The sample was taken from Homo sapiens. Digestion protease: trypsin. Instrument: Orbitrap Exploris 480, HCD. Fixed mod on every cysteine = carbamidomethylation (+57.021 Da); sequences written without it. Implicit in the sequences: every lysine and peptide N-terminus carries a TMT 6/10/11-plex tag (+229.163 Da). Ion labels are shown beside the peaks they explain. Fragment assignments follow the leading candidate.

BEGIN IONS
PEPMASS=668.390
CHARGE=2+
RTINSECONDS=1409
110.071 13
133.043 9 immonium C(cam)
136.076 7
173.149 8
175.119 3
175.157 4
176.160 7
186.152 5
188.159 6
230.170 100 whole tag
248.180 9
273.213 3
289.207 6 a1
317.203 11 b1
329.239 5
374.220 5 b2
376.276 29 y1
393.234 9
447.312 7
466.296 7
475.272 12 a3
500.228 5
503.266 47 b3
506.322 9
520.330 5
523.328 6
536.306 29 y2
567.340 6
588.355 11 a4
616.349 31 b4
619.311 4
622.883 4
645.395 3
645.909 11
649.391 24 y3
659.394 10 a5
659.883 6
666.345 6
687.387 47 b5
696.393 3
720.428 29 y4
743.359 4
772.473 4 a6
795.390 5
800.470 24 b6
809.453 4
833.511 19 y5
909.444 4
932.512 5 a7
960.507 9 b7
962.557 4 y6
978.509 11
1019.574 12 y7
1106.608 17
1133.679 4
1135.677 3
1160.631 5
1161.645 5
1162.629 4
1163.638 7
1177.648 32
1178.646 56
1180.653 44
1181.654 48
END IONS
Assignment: SGEIALCK (0.99)
Elemental formula: C52[13C]8H104N12[15N]2O17S
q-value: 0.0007
Protein: Cadherin-2 (CDH2, P19022)
Position in protein: 26-33
Species: Homo sapiens
Precursor neutral mass: 1334.765 Da